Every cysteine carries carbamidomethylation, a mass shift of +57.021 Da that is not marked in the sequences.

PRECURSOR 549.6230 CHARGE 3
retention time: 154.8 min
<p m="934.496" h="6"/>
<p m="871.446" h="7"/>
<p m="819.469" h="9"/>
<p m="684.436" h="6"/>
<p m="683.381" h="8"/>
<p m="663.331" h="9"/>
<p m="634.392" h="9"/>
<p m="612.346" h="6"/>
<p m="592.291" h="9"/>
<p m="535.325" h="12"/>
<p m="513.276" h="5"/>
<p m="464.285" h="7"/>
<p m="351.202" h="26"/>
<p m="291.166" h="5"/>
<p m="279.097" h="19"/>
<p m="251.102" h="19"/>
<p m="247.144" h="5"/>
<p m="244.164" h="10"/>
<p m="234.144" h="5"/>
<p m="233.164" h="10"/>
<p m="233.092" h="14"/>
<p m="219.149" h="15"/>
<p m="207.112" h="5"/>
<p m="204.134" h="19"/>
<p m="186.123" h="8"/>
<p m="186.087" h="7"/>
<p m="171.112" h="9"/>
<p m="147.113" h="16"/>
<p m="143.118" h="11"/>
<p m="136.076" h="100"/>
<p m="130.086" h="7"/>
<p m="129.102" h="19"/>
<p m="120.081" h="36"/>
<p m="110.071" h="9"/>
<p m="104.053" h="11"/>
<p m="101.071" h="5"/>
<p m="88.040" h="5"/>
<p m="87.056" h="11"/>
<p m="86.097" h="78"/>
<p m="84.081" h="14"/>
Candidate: RADIGVAMGIAGSDVSK
Estimated probability: 0.99
Other possibilities: none found
PTMs: none | Monoisotopic mass: 1645.8458 Da | Precursor error: +0.9 ppm | Share of listed intensity explained: 34% | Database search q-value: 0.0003 | Neutral mass: 1645.847 Da
Peaks accounted for:
- y1, 147.113
- y2, 234.144
- y6, 592.291
- y7, 663.331
- b5, 513.276
- b6, 612.346
- b7, 683.381
- b9, 871.446
- y1-18, 129.102
- y1-17, 130.086
- Imm-K-17, 84.081
- Imm-L/I, 86.097
- Imm-D, 88.040
- Imm-M, 104.053
Further peaks fit a co-eluting peptide: YDGQVAIFGK [z=2] - y2 204.134, b2 279.097, y3 351.202, y4 464.285, y5 535.325, y6 634.392, y8 819.469, y9 934.496

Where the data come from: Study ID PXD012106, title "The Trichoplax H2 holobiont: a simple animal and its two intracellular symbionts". Sample species: Trichoplax sp. H2. Sample details: material: whole animals. Digest: trypsin. The instrument in this experiment was Q Exactive; ions were fragmented by HCD.